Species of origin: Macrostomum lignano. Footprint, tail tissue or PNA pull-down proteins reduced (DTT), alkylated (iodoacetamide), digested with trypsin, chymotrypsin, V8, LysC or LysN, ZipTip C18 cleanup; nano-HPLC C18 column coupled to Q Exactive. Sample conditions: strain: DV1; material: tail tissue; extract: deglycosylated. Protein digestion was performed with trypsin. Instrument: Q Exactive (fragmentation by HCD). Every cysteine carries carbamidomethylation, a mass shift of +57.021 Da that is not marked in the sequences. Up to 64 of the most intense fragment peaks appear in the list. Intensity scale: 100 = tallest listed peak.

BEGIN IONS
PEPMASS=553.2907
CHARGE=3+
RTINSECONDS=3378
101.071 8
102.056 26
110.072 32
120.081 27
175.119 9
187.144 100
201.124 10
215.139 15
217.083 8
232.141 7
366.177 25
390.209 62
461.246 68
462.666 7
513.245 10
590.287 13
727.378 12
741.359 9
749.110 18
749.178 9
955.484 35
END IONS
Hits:
1. TLLDHFLDLEAGTGR [near certain, 99%]
Chemical formula: C73H116N20O24
Monoisotopic mass: 1656.8471 Da
Share of listed intensity explained: 87%
Bond coverage: 8 of 14
Fragment annotation:
102.056	Imm-E
110.072	Imm-H
120.081	Imm-F
175.119	y1
187.144	a2
215.139	b2
232.141	y2
366.177	int. LDH
390.209	y4
461.246	y5
513.245	int. LDHF
590.287	y6
727.378	b6
955.484	b8